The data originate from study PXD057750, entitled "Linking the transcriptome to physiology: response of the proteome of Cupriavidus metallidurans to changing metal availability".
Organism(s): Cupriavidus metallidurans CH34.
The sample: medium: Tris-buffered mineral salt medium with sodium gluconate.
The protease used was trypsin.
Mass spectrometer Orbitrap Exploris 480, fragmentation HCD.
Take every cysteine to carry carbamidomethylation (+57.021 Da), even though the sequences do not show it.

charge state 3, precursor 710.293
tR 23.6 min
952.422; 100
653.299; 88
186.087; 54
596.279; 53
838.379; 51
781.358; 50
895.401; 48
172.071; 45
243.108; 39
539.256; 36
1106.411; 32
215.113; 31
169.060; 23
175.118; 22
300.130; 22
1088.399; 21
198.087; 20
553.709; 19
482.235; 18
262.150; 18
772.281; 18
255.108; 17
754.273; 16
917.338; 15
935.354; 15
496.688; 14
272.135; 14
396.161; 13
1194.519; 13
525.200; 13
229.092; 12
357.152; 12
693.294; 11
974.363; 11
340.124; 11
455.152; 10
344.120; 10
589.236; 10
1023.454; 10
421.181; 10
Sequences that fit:
#1 GQGGGGDEGGYGGGAGGGAGGGGGYSR - firm, 99%
Modifications: none; Calculated mass: 2127.8590 Da; Matched intensity: 88%; Cleavages seen: 17 of 26; From protein: Single-stranded DNA-binding protein (ssb1, Q1LRM5); Protein's organism: Cupriavidus metallidurans
Annotated peaks:
169.060 b2-NH3
172.071 int(GGG)
175.118 y1
186.087 b2
215.113 a3
229.092 int(GGGG)
243.108 b3
262.150 y2
272.135 a4
300.130 b4
340.124 b5-NH3
357.152 b5
396.161 b6-H2O
482.235 y4
539.256 y5
596.279 y6
653.299 y7
693.294 y8-NH3
754.273 b10-H2O
772.281 b10
781.358 y9
838.379 y10
895.401 y11
917.338 b11-H2O
935.354 b11
952.422 y12
974.363 b12-H2O
1023.454 y13
1088.399 b14-H2O
1106.411 b14
1194.519 y16